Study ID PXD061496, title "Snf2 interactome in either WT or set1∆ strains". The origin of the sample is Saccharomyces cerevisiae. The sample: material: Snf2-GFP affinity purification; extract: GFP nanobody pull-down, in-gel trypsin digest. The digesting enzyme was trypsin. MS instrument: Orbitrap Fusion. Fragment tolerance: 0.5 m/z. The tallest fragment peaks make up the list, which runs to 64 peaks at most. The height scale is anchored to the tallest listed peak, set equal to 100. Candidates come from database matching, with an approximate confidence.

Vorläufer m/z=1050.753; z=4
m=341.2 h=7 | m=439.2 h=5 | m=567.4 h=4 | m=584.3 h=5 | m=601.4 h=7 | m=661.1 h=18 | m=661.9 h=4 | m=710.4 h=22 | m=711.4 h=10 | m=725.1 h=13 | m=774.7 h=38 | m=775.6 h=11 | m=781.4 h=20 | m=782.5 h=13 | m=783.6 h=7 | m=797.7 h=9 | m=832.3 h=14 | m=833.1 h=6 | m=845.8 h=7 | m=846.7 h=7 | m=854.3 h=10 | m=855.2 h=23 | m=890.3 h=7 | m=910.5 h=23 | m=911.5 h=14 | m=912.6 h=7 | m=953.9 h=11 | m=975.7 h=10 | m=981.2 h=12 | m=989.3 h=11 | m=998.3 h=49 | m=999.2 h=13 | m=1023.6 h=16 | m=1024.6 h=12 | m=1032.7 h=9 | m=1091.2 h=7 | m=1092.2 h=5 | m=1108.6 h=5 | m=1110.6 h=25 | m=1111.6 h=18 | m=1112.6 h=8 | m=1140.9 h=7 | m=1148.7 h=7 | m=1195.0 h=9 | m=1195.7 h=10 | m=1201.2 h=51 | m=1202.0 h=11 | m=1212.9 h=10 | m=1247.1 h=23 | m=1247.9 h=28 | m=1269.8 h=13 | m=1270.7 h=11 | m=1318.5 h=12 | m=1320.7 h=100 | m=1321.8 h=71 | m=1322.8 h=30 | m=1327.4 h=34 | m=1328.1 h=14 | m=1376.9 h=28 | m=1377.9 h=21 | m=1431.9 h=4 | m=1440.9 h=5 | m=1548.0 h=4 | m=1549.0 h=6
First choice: NPFNKPNIETGENHN[+0.9840]GQSISNEN[+0.9840]DVKPISIEAPQFYR
Certainty: very low, 25%
Other possibilities: NPFNKPNIETGENHN[+0.9840]GQ[+0.9840]SISNENDVKPISIEAPQFYR, very low, 10%; NPFNKPNIETGENHN[+0.9840]GQSISN[+0.9840]ENDVKPISIEAPQFYR, very low, 10%; NPFNKPNIETGEN[+0.9840]HNGQSISNEN[+0.9840]DVKPISIEAPQFYR, very low, 5%
The doubt is over which residue is modified.
Measured neutral mass: 4198.983 Da
Fragment ions (first sequence): {"710.4": "y(5)", "781.4": "y(6)", "910.5": "y(7)", "1023.6": "y(8)", "1110.6": "y(9)", "1320.7": "y(11)", "725.1": "y(12)++", "1548.0": "y(13)", "774.7": "y(13)++", "1247.1": "y(22)++", "601.4": "b(5)", "854.3": "b(15)++", "1269.8": "b(23)++", "1327.4": "b(24)++", "1376.9": "b(25)++", "1440.9": "b(26)++", "341.2": "b(3)-H2O", "584.3": "b(5)-NH3", "1195.7": "b(11)-NH3", "661.1": "y(11)++ or b(18)+++", "953.9": "y(25)+++ or y(16)++", "711.4": "y(5) iso1", "911.5": "y(7) iso1", "1024.6": "y(8) iso1", "1111.6": "y(9) iso1", "1321.8": "y(11) iso1"}